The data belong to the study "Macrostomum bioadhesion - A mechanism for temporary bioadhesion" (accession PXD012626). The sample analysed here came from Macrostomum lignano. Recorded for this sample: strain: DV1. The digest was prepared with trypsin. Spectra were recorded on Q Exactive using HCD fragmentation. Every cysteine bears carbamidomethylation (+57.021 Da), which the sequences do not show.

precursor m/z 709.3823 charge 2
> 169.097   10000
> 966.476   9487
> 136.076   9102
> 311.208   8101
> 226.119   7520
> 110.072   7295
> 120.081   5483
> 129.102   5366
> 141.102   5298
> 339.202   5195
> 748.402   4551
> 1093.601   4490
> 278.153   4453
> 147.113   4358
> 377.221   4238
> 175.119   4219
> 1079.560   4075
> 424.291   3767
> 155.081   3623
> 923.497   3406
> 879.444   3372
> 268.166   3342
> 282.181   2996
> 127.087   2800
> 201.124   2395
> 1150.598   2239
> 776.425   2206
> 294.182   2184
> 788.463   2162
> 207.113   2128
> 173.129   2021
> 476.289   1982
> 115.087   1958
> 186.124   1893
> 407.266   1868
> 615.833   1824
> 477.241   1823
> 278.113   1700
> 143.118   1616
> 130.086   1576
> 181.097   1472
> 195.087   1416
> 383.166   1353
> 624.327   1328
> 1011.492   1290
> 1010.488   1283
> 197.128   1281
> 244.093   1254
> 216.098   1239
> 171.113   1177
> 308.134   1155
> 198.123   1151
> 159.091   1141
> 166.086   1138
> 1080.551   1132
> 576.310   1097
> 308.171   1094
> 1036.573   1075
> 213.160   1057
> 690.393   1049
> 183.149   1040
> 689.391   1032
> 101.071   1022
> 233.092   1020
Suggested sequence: LGPALSMGNTVVMK
Reliability: very high
Alternative assignments: nothing close
Molecular formula: C61H108N16O18S2
Monoisotopic mass: 1416.7469 Da
Mass error: +2.2 ppm
Bond coverage: 10 of 13
Precursor neutral mass: 1416.750 Da
Ions assigned:
> 169.097   10000 "?"
> 966.476   9487 "y9"
> 136.076   9102 "?"
> 311.208   8101 "a4"
> 226.119   7520 "internal GPA"
> 110.072   7295 "?"
> 120.081   5483 "?"
> 129.102   5366 "y1-H2O"
> 141.102   5298 "?"
> 339.202   5195 "b4"
> 748.402   4551 "y7"
> 1093.601   4490 "?"
> 278.153   4453 "y2"
> 147.113   4358 "y1"
> 377.221   4238 "y3"
> 175.119   4219 "?"
> 1079.560   4075 "y10"
> 424.291   3767 "?"
> 155.081   3623 "?"
> 923.497   3406 "?"
> 879.444   3372 "y8"
> 268.166   3342 "b3"
> 282.181   2996 "internal PAL"
> 127.087   2800 "?"
> 201.124   2395 "?"
> 1150.598   2239 "y11"
> 776.425   2206 "?"
> 294.182   2184 "?"
> 788.463   2162 "?"
> 207.113   2128 "?"
> 173.129   2021 "?"
> 476.289   1982 "y4"
> 115.087   1958 "?"
> 186.124   1893 "?"
> 407.266   1868 "?"
> 615.833   1824 "?"
> 477.241   1823 "?"
> 278.113   1700 "?"
> 143.118   1616 "a2"
> 130.086   1576 "y1-NH3"
> 181.097   1472 "?"
> 195.087   1416 "?"
> 383.166   1353 "?"
> 624.327   1328 "y12++"
> 1011.492   1290 "?"
> 1010.488   1283 "?"
> 197.128   1281 "?"
> 244.093   1254 "?"
> 216.098   1239 "?"
> 171.113   1177 "b2"
> 308.134   1155 "?"
> 198.123   1151 "?"
> 159.091   1141 "?"
> 166.086   1138 "?"
> 1080.551   1132 "?"
> 576.310   1097 "?"
> 308.171   1094 "?"
> 1036.573   1075 "?"
> 213.160   1057 "?"
> 690.393   1049 "?"
> 183.149   1040 "?"
> 689.391   1032 "?"
> 101.071   1022 "?"
> 233.092   1020 "?"